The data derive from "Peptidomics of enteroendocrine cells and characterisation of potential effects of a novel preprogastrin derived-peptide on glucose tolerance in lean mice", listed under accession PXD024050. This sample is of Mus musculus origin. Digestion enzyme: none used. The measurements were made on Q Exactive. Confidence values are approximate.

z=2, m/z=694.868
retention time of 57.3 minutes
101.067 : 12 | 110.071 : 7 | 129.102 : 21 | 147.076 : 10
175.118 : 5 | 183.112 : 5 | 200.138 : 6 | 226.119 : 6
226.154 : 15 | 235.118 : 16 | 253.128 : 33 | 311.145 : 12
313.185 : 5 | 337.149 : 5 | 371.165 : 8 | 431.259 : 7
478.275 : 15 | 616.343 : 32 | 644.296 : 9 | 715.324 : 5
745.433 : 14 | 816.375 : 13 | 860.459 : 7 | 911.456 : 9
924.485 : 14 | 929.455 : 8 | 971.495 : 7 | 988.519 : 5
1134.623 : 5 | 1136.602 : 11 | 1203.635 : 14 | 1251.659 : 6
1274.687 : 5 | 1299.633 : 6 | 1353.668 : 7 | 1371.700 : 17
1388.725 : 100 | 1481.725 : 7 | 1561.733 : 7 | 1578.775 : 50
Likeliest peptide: NASKQDGPLPKPH
Confidence in the match: 99%
PTMs: none
Chemical formula: C60H97N19O19
Calculated mass: 1387.7208 Da
Cleavages seen: 7 of 12
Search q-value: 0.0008
Source protein: Vesicle-associated membrane protein-associated protein A (Vapa, Q9WV55)
Observed mass: 1387.721 Da
Order not fixed by the main ion series: S3-K4, G7-L9, P10-K11, P12-H13
Annotated peaks:
101.067 : 12 ? | 110.071 : 7 immonium H | 129.102 : 21 ? | 147.076 : 10 ?
175.118 : 5 ? | 183.112 : 5 ? | 200.138 : 6 ? | 226.119 : 6 ?
226.154 : 15 ? | 235.118 : 16 y2-H2O | 253.128 : 33 y2 | 311.145 : 12 ?
313.185 : 5 ? | 337.149 : 5 ? | 371.165 : 8 ? | 431.259 : 7 ?
478.275 : 15 y4 | 616.343 : 32 ? | 644.296 : 9 b6 | 715.324 : 5 ?
745.433 : 14 y7 | 816.375 : 13 ? | 860.459 : 7 y8 | 911.456 : 9 b9
924.485 : 14 ? | 929.455 : 8 ? | 971.495 : 7 y9-NH3 | 988.519 : 5 y9
1134.623 : 5 ? | 1136.602 : 11 b11 | 1203.635 : 14 y11 | 1251.659 : 6 ?
1274.687 : 5 y12 | 1299.633 : 6 ? | 1353.668 : 7 ? | 1371.700 : 17 ?
1388.725 : 100 p | 1481.725 : 7 ? | 1561.733 : 7 ? | 1578.775 : 50 ?